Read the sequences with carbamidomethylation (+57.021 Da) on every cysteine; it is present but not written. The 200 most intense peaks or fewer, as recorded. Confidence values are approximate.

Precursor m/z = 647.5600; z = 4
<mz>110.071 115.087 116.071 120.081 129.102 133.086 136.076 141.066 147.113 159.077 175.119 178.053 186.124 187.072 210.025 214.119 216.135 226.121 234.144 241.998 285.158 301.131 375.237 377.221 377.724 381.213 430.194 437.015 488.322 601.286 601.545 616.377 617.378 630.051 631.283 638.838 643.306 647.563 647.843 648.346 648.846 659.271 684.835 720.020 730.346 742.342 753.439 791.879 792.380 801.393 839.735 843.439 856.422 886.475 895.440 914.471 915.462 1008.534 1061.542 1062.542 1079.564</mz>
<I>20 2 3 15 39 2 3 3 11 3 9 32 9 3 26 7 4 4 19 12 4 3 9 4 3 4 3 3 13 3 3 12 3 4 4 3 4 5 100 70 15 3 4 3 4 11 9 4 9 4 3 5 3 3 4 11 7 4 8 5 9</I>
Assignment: no peptide assigned

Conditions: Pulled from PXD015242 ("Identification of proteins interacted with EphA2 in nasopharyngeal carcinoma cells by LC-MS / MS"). The biological material was derived from Homo sapiens. Recorded for this sample: strain: 5-8F nasopharyngeal carcinoma cell line; material: cell lysate; health: nasopharyngeal carcinoma; extract: anti-EphA2 co-immunoprecipitate, SDS-PAGE in-gel tryptic digest. Proteolysis: trypsin. MS/MS on Q Exactive, fragmentation by HCD.